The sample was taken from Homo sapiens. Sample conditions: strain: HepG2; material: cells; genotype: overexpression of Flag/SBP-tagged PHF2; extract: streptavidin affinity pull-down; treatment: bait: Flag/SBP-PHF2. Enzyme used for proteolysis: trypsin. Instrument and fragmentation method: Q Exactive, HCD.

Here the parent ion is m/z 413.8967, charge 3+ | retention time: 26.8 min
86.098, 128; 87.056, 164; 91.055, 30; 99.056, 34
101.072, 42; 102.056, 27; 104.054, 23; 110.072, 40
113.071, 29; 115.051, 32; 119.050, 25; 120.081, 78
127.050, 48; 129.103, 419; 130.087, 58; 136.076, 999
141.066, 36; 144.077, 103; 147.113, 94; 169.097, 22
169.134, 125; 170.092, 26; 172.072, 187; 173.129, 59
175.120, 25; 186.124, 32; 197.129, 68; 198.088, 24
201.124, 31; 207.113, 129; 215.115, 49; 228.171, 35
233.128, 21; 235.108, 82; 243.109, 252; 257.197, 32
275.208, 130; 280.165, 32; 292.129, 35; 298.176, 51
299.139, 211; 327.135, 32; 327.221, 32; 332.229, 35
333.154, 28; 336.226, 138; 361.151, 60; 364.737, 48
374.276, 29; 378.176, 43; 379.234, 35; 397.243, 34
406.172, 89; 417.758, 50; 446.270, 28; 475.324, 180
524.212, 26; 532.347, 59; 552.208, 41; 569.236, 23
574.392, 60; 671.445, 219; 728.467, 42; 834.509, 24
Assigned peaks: 147.113: y1 +K, 275.208: y2 +K, 374.276: y3 +V, 475.324: y4 +T, 574.392: y5 +V, 671.445: y6 +P, 336.226: y6++, 834.509: y7 +Y, 417.758: y7++, 115.051: b1 +[Carbamidomethyl]-G, 172.072: b2 +G, 243.109: b3 +A, 406.172: b4 +Y, 569.236: b5 +Y, 129.103: y1-H2O, 130.087: y1-NH3, 257.197: y2-H2O, 327.221: y6-H2O++, 87.056: a1, 144.077: a2, 215.115: a3, 378.176: a4, 169.134: internal-PV-CO, 173.129: internal-VT-CO, 197.129: internal-PV, 201.124: internal-VT, 207.113: internal-AY-CO, 228.171: internal-VK, 235.108: internal-AY, 280.165: internal-PVT-H2O, 292.129: internal-GAY, 298.176: internal-PVT, 299.139: internal-YY-CO, 327.135: internal-YY, 397.243: internal-PVTV, 136.076: imm. Y
Proposed peptide: [Carbamidomethyl]-GGAYYPVTVKK
Match probability: 0.85
Formula: C58H90N14O16 | Calculated monoisotopic mass: 1238.6659 Da | Intensity explained: 80% | Species: Homo sapiens | Order not shown by the fragments: none